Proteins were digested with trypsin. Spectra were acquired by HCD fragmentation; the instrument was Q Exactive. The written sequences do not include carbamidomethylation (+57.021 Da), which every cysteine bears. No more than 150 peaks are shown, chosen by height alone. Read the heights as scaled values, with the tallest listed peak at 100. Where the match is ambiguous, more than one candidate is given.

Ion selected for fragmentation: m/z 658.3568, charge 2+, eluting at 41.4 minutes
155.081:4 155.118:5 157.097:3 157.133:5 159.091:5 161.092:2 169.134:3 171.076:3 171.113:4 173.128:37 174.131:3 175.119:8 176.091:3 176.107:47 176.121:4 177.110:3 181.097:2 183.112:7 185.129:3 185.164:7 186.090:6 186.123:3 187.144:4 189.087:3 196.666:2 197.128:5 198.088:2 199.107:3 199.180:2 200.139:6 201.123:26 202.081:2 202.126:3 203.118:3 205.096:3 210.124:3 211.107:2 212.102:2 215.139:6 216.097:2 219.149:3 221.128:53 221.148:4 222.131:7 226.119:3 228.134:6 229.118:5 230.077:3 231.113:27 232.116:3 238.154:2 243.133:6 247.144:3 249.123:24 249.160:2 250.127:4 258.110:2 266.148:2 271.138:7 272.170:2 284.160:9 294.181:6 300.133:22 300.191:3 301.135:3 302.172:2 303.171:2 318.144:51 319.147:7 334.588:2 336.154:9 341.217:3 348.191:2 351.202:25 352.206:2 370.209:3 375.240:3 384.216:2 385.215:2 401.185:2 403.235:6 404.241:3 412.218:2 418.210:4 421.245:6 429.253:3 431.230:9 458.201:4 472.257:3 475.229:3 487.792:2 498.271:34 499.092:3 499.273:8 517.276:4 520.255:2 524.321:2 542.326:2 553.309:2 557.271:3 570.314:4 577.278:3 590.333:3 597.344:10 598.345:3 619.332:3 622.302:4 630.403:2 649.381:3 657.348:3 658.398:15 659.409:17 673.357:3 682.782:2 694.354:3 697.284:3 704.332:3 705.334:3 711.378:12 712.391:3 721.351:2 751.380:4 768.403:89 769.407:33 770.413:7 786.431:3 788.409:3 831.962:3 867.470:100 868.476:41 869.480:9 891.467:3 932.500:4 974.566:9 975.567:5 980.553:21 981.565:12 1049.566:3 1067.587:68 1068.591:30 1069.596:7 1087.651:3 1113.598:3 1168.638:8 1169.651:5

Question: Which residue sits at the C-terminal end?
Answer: Lysine (K)

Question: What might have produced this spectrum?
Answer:
- FTSIVGNVFGFK, 99%

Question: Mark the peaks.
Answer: 157.10 = VG internal; 161.09 = TS-CO internal; 171.08 = TS-H2O internal; 173.13 = SI-CO internal; 174.13 = SI-CO internal+i; 183.11 = SI-H2O internal; 189.09 = TS internal; 201.12 = SI internal; 202.13 = SI internal+i; 205.10 = FG internal; 219.15 = VF-CO internal; 221.13 = a2; 222.13 = a2+i; 231.11 = b2-H2O; 232.12 = b2-H2O+i; 247.14 = VF internal; 249.12 = b2; 250.13 = b2+i; 271.14 = VGN internal; 284.16 = TSI-H2O internal; 294.18 = y2; 300.19 = SIV internal; 302.17 = TSI internal; 318.14 = b3-H2O; 319.15 = b3-H2O+i; 336.15 = b3; 351.20 = y3; 352.21 = y3+i; 370.21 = VGNV internal; 418.21 = GNVF internal; 431.23 = b4-H2O; 498.27 = y4; 499.27 = y4+i; 597.34 = y5; 598.35 = y5+i; 694.35 = y6-NH3; 711.38 = y6; 751.38 = y7-NH3; 768.40 = y7; 769.41 = y7+i; 770.41 = y7+2i; 867.47 = y8; 868.48 = y8+i; 869.48 = y8+2i; 980.55 = y9; 981.57 = y9+i; 1067.59 = y10; 1068.59 = y10+i; 1069.60 = y10+2i; 1168.64 = y11; 1169.65 = y11+i

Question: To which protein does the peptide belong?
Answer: Ribulose bisphosphate carboxylase large chain (rbcL, Q3C1J4, Nicotiana sylvestris), residues 117 to 128; the same sequence is also encoded elsewhere (other genes: 1).

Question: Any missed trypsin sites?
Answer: None.

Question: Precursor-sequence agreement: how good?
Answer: m/z (calc) = 658.3559; error = +1.4 ppm.